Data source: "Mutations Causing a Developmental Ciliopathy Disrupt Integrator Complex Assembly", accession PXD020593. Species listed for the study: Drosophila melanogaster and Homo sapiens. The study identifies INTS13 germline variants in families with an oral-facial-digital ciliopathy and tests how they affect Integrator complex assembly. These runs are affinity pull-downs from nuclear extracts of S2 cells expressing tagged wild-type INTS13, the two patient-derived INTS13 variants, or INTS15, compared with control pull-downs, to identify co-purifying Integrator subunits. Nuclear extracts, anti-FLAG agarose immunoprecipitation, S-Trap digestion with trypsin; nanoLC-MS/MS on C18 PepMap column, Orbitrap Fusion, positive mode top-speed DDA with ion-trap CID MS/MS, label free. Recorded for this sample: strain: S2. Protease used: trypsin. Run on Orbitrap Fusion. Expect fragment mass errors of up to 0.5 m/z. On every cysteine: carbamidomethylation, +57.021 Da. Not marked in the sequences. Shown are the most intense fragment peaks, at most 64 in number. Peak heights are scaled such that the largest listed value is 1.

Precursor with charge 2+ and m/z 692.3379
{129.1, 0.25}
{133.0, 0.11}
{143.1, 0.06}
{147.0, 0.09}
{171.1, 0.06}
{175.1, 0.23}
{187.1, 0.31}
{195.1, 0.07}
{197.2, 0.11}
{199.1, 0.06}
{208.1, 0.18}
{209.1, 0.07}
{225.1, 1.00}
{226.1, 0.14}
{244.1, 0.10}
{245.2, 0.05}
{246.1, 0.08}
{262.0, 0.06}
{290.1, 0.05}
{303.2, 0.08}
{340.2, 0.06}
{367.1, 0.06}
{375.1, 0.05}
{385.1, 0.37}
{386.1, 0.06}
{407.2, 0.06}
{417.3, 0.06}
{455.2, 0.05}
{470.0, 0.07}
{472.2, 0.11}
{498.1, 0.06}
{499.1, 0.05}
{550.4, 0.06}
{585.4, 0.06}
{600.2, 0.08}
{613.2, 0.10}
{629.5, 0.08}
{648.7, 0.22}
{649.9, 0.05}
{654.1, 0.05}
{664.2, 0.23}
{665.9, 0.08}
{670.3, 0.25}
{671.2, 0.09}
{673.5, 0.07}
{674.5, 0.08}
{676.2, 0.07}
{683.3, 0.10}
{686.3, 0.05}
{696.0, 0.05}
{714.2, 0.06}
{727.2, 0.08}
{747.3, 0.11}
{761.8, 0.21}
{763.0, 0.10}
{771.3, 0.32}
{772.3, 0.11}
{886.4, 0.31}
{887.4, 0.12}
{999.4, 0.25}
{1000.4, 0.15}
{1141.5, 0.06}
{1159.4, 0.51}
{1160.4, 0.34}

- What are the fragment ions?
  y(1) +R (175.1), y(3) +IE (417.3), y(6) +PGV (670.3), y(7) +T (771.3), y(8) +D (886.4), y(9) +I (999.4), y(10) +C (1159.4), y(11)++ +H (648.7), b(2) +SH (225.1), b(3) +C (385.1), b(4) +I (498.1), b(5) +D (613.2), b(6) +T (714.2), y(10)-H2O (1141.5), b(3)-H2O (367.1), a(2) (197.2), a(4) (470.0), precursor-H2O++ (683.3), y(6) M+1 (671.2), y(7) M+1 (772.3), y(8) M+1 (887.4), y(9) M+1 (1000.4), y(10) M+1 (1160.4)

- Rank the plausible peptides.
  * SHCIDTPGVIER (confidence 0.99)

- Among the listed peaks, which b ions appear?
  b2, b3, b4, b5 and b6.

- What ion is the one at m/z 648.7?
  m/z 648.7 represents y(11)++, namely the last 11 residues (HCIDTPGVIER), charge 2+.